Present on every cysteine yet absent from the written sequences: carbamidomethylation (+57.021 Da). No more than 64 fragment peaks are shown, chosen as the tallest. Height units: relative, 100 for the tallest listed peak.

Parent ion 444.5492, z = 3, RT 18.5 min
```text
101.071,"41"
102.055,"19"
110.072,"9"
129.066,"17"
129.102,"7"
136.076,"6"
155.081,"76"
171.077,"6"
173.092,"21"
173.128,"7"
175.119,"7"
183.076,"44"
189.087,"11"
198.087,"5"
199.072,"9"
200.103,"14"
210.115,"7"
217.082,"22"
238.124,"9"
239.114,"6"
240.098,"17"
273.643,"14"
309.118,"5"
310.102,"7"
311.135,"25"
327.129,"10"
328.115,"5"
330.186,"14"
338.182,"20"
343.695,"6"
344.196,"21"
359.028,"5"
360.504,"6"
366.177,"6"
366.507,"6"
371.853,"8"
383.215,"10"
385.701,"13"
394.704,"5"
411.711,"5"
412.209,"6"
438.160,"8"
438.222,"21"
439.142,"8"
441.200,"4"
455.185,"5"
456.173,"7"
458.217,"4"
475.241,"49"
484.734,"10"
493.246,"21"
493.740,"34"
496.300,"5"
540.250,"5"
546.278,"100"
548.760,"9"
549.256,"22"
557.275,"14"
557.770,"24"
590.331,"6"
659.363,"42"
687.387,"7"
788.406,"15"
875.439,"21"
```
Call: EAQQSEIAHRY (0.99)
PTMs: none
Precursor mass error: -0.6 ppm
Intensity explained: 64%
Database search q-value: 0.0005
Explained peaks:
m/z 101.071: immonium Q
m/z 102.055: a1
m/z 110.072: immonium H
m/z 136.076: immonium Y
m/z 173.092: a2
m/z 183.076: b2-H2O
m/z 189.087: internal SE-CO
m/z 199.072: internal SE-H2O
m/z 200.103: internal AQ
m/z 217.082: internal SE
m/z 238.124: y3²⁺
m/z 273.643: y4²⁺
m/z 311.135: b3-H2O
m/z 330.186: y5²⁺
m/z 338.182: y2
m/z 385.701: y6-H2O²⁺
m/z 394.704: y6²⁺
m/z 438.222: y7²⁺
m/z 458.217: y3-NH3
m/z 475.241: y3
m/z 493.246: y8-H2O²⁺
m/z 493.740: y8-NH3²⁺
m/z 546.278: y4
m/z 557.275: y9-H2O²⁺
m/z 557.770: y9-NH3²⁺
m/z 659.363: y5
m/z 788.406: y6
m/z 875.439: y7

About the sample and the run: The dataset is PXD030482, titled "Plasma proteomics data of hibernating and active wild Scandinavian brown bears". Sample organism: Ursus arctos arctos. Recorded for this sample: material: blood plasma (EDTA); extract: 50K MWCO filter permeate. Proteolytic enzyme: trypsin. MS/MS on Q Exactive HF, fragmentation by HCD.